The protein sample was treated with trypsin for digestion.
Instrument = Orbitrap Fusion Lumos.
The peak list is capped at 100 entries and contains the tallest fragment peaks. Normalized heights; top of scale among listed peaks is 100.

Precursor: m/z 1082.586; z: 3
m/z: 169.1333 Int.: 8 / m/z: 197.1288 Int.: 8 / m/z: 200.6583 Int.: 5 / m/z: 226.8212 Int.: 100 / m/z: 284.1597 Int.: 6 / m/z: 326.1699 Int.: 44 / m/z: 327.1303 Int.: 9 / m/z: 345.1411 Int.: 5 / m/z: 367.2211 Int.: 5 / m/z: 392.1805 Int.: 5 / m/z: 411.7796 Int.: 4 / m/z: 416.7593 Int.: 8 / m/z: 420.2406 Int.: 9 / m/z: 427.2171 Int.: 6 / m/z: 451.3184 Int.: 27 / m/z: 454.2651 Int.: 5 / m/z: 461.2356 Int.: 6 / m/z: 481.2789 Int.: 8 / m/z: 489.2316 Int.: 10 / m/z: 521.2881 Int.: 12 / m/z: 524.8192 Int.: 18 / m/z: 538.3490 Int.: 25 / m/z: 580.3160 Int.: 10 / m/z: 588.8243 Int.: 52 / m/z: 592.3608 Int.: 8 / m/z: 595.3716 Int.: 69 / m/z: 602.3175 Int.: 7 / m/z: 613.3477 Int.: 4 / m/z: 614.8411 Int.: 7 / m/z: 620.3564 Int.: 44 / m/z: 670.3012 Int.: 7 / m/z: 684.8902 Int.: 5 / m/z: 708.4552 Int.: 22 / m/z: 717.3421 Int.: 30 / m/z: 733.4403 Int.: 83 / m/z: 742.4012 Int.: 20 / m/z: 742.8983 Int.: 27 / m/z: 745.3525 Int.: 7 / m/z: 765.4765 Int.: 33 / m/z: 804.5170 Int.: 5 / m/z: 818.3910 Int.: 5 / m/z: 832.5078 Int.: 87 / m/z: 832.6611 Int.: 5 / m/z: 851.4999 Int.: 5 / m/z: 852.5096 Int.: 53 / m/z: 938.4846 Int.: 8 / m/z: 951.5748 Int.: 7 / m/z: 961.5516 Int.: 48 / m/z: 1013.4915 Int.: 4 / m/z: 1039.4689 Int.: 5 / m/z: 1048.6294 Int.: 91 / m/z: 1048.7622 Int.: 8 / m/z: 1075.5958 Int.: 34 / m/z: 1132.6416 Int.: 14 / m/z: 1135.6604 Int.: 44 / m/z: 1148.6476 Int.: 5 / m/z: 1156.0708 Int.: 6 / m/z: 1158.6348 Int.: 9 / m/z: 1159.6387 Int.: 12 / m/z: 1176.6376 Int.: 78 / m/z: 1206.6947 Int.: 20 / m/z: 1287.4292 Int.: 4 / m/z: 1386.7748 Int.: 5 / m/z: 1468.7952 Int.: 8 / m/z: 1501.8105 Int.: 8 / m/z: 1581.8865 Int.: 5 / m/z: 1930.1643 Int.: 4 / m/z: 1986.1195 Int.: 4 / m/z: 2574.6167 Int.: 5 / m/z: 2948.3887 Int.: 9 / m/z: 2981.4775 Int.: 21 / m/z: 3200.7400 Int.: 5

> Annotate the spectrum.
y8 at 1048.6294; b5 at 832.5078; b4 at 733.4403; b8 at 1176.6376; y3 at 595.3716; y6 at 852.5096; b6 at 961.5516; internal PID at 326.1699; b3 at 620.3564; y9 at 1135.6604; b7 at 1075.5958; y5 at 765.4765; internal PIDYLD at 717.3421; y1 at 451.3184; y2 at 538.3490; y4 at 708.4552; y10 at 1206.6947; y8^2 at 524.8192; b8-18+i at 1159.6387; b2 at 521.2881; internal PIDY at 489.2316; b8-18 at 1158.6348; b1 at 420.2406; internal ENT-18 at 327.1303; b11 at 1501.8105; internal PV-28 at 169.1333; y12 at 1468.7952; a3 at 592.3608; internal PV at 197.1288; internal PIDYL at 602.3175; y7 at 951.5748; internal SPV at 284.1597; internal TPID at 427.2171; y13 at 1581.8865; b10 at 1386.7748; internal IDY at 392.1805; a5 at 804.5170; internal PVSGL at 454.2651; a8 at 1148.6476; internal ENT at 345.1411

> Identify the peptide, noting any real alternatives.
[TMTpro]-DTVLVENTPIDYLDFASPVSGLGSK[TMTpro] (confidence 0.99)

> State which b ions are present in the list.
b1, b2, b3, b4, b5, b6, b7, b8, b10 and b11.

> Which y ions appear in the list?
y1, y2, y3, y4, y5, y6, y7, y8, y9, y10, y12 and y13.